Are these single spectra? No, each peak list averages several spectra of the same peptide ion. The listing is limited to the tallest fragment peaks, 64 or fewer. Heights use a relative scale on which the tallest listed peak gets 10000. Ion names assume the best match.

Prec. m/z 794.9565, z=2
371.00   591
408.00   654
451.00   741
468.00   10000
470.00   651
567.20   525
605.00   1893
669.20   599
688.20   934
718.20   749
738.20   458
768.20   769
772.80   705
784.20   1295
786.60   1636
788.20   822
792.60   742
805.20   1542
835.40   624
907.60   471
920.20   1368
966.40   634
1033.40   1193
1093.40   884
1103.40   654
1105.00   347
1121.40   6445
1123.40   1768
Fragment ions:
371.00  y3 +PVR
468.00  y4 +P
605.00  y5 +H
718.20  y6 +L
805.20  y7 +S
920.20  y8 +D
1033.40  y9 +L
688.20  y12²⁺ +LEV
669.20  b6
784.20  b7 +D
1121.40  b10 +SLH
451.00  y4-NH3
788.20  y7-NH3
966.40  b9-H2O
1103.40  b10-H2O
1093.40  a10
786.60  parent-NH3²⁺
Peptide candidates:
* TLLEVLDSLHPPVR (prob. 99%)
Chemical formula: C72H121N19O21
Share of listed intensity explained: 81%
Cleavages seen: 8 of 13

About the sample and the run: The sample analysed here came from Danio rerio. Peptide fragmentation: CID. Fragment masses are of low resolution, good to about 0.5 m/z.